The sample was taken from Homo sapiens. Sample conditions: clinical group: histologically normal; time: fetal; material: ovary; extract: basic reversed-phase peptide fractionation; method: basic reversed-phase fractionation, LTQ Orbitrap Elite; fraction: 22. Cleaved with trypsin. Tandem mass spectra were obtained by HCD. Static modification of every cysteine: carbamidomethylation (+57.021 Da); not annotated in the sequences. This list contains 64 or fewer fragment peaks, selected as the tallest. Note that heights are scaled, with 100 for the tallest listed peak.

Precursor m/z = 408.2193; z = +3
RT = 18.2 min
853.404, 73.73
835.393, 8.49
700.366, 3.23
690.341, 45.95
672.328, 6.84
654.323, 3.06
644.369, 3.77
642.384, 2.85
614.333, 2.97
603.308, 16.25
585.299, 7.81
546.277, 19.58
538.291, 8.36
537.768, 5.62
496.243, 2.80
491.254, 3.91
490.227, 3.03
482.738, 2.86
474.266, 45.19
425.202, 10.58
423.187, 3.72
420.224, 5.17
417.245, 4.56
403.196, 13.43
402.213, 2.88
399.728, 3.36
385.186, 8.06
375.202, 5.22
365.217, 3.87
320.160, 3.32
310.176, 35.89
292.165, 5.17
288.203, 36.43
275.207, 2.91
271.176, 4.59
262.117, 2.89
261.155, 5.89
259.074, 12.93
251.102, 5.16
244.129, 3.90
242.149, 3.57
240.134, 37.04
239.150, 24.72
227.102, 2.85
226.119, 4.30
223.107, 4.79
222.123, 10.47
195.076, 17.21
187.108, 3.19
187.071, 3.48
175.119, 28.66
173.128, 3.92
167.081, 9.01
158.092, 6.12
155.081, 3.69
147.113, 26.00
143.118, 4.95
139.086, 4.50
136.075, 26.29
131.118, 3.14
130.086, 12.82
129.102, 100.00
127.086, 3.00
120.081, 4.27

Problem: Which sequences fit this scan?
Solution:
1. IQKYSEGEIR, probability 0.99

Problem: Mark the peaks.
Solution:
- 136.075: imm Y
- 158.092: y1-NH3+
- 175.119: y1+
- 187.071: int EG
- 223.107: int YS-CO
- 242.149: b2+
- 251.102: int YS
- 271.176: y2-NH3+
- 288.203: y2+
- 292.165: int KY
- 402.213: precursor-H2O+++
- 417.245: y3+
- 420.224: int QKY
- 474.266: y4+
- 482.738: y8-NH3++
- 491.254: y8++
- 546.277: y9-H2O++
- 585.299: y5-H2O+
- 603.308: y5+
- 672.328: y6-H2O+
- 690.341: y6+
- 835.393: y7-H2O+
- 853.404: y7+

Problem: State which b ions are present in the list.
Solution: b2.

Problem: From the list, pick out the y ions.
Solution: y1, y2, y3, y4, y5, y6, y7 and y8.

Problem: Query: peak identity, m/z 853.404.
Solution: m/z 853.404: y7+, the last 7 residues (YSEGEIR), charge 1+.

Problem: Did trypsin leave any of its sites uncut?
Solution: Missed cleavages: 1; C-terminal to K3.